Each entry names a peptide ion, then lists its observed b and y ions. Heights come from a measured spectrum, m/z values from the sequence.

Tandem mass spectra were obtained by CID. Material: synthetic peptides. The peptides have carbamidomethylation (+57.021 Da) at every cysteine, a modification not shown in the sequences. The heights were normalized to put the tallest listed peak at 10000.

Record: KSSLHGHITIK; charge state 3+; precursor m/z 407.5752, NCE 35
147.11   1188 y1
152.09   58 b3²⁺
181.13   85 y3²⁺
216.13   90 b2
237.67   80 y4²⁺
260.20   375 y2
277.16   586 b5²⁺
303.17   150 b3
305.67   35 b6²⁺
306.20   804 y5²⁺
334.71   1644 y6²⁺
361.24   760 y3
374.20   1190 b7²⁺
403.24   191 y7²⁺
416.25   493 b4
430.74   194 b8²⁺
459.78   737 y8²⁺
474.33   941 y4
481.26   1198 b9²⁺
503.30   2800 y9²⁺
537.81   1937 b10²⁺
546.81   10000 y10²⁺
553.31   864 b5
610.33   85 b6
611.39   529 y5
668.41   878 y6
747.39   33 b7
805.47   97 y7
918.55   19 y8
961.52   6 b9

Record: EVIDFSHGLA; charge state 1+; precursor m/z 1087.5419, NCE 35
342.20   7 b3
397.22   1152 y4
457.23   67 b4
484.25   681 y5
604.30   201 b5
631.32   1273 y6
691.33   312 b6
746.35   851 y7
828.39   2024 b7
859.43   685 y8
885.41   4365 b8
958.50   213 y9
998.49   10000 b9

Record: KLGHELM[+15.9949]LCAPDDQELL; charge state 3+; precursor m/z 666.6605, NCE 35
242.19   39 b2
245.19   254 y2
283.16   5 b5²⁺
299.21   17 b3
374.23   48 y3
413.22   116 b7²⁺
436.27   51 b4
469.76   89 b8²⁺
502.29   81 y4
549.78   500 b9²⁺
565.31   89 b5
585.29   3901 b10²⁺
617.31   451 y5
633.82   151 b11²⁺
678.39   21 b6
691.33   127 b12²⁺
732.34   89 y6
748.85   338 b13²⁺
812.88   843 b14²⁺
825.43   60 b7
829.39   311 y7
850.39   20 y14²⁺
877.40   10000 b15²⁺
878.90   926 y15²⁺
900.43   163 y8
933.94   6216 b16²⁺
938.51   44 b8
1060.46   48 y9
1098.54   43 b9
1169.58   25 b10
1173.55   16 y10
1266.63   2 b11
1320.58   2 y11
1381.66   2 b12
1433.67   1 y12
1496.69   6 b13

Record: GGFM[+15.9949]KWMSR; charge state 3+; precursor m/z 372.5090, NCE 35
115.05   272 b2
131.58   13 y2²⁺
175.12   347 y1
197.10   66 y3²⁺
262.12   944 b3
262.15   944 y2
269.13   50 b5²⁺
290.14   63 y4²⁺
354.19   10000 y5²⁺
362.17   1545 b6²⁺
393.19   282 y3
409.15   164 b4
427.69   6865 b7²⁺
427.70   6865 y6²⁺
471.20   190 b8²⁺
501.24   5688 y7²⁺
529.75   2086 y8²⁺
537.25   28 b5
579.27   69 y4
707.37   23 y5
723.33   21 b6
854.37   1 b7
854.40   1 y6

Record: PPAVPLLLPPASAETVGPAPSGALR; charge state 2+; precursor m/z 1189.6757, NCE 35
359.24   7 y3
365.22   922 b4
416.26   23 y4
462.27   117 b5
503.29   18 y5
575.36   282 b6
600.35   241 y6
613.33   22 y13²⁺
656.85   31 y14²⁺
671.38   37 y7
688.44   811 b7
692.36   21 y15²⁺
740.89   61 y16²⁺
768.44   247 y8
789.42   914 y17²⁺
801.52   2693 b8
825.46   672 y9
898.58   160 b9
902.50   77 y19²⁺
924.53   125 y10
959.04   58 y20²⁺
995.63   27 b10
1007.57   490 y21²⁺
1025.57   373 y11
1066.67   84 b11
1092.62   24 y23²⁺
1141.15   266 y24²⁺
1153.70   151 b12
1154.62   205 y12
1224.74   31 b13
1225.65   209 y13
1312.69   214 y14
1353.78   179 b14
1383.72   246 y15
1454.83   32 b15
1480.78   624 y16
1553.89   179 b16
1577.83   10000 y17
1610.92   62 b17
1690.91   1171 y18
1707.97   65 b18
1779.01   89 b19
1804.00   375 y19
1876.06   4 b20
1917.08   160 y20
1963.09   28 b21

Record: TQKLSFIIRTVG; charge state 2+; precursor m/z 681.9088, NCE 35
230.11   1448 b2
276.16   67 y3
353.20   45 b6²⁺
358.21   732 b3
403.25   24 y7²⁺
432.26   2103 y4
466.28   118 b8²⁺
471.29   2817 b4
503.31   49 y9²⁺
544.33   1235 b9²⁺
545.34   2418 y5
558.32   1268 b5
567.36   6470 y10²⁺
594.86   1771 b10²⁺
631.39   1306 y11²⁺
644.39   10000 b11²⁺
658.42   2036 y6
705.39   582 b6
805.49   2362 y7
818.48   942 b7
892.53   7539 y8
931.56   1196 b8
1005.61   5254 y9
1087.66   344 b9
1133.70   1792 y10
1188.71   75 b10

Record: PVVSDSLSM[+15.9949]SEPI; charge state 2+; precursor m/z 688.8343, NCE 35
197.13   26 b2
229.15   3347 y2
296.20   334 b3
358.20   140 y3
383.23   148 b4
445.23   537 y4
498.26   342 b5
585.29   166 b6
592.26   559 y5
679.30   1034 y6
698.37   288 b7
785.40   349 b8
792.38   111 y7
879.41   180 y8
932.44   567 b9
994.44   121 y9
1019.47   263 b10
1081.47   567 y10
1148.51   10000 b11

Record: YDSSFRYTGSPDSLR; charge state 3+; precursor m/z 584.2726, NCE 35
175.12   110 y1
188.12   72 y3²⁺
279.10   2871 b2
288.20   75 y2
294.16   2656 y5²⁺
337.68   410 y6²⁺
366.13   441 b3
366.19   441 y7²⁺
375.24   1423 y3
378.67   82 b6²⁺
416.71   267 y8²⁺
453.16   128 b4
460.20   230 b7²⁺
490.26   617 y4
498.24   199 y9²⁺
510.72   1288 b8²⁺
539.24   402 b9²⁺
576.29   627 y10²⁺
582.75   1 b10²⁺
587.31   447 y5
600.23   70 b5
631.28   91 b11²⁺
649.83   1317 y11²⁺
674.35   486 y6
688.79   63 b12²⁺
693.34   2067 y12²⁺
731.37   1995 y7
732.31   754 b13²⁺
736.86   10000 y13²⁺
756.33   236 b6
788.85   36 b14²⁺
794.37   2438 y14²⁺
832.42   223 y8
919.39   149 b7
995.48   107 y9
1020.44   131 b8
1077.46   132 b9
1164.50   498 b10

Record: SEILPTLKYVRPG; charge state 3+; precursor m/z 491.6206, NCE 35
173.09   42 y2
217.08   1887 b2
296.17   68 y5²⁺
329.19   68 y3
330.17   529 b3
360.21   96 y6²⁺
428.26   71 y4
441.77   191 b8²⁺
443.25   256 b4
467.28   248 y8²⁺
515.81   1381 y9²⁺
523.30   57 b9²⁺
540.30   9 b5
572.35   2421 y10²⁺
572.83   2292 b10²⁺
591.32   199 y5
628.89   10000 y11²⁺
641.35   39 b6
650.88   8 b11²⁺
693.41   146 y12²⁺
699.41   66 b12²⁺
719.42   35 y6
754.43   24 b7
832.50   23 y7
882.53   42 b8
933.55   4 y8
1030.60   18 y9
1045.59   8 b9

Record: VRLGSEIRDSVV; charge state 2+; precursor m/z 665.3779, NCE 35
217.15   103 y2
256.18   591 b2
304.19   12 y3
321.68   10 b6²⁺
369.26   222 b3
378.22   45 b7²⁺
409.22   79 y7²⁺
419.21   75 y4
426.28   230 b4
452.74   52 y8²⁺
456.27   1083 b8²⁺
481.25   458 y9²⁺
513.79   8462 b9²⁺
557.30   1481 b10²⁺
575.31   638 y5
606.84   1925 b11²⁺
615.84   10000 y11²⁺
642.36   5371 b6
688.40   5200 y6
755.44   784 b7
817.44   365 y7
904.47   354 y8
911.54   58 b8
961.49   1246 y9
1026.57   10 b9
1074.58   2612 y10
1113.60   27 b10
1230.68   9 y11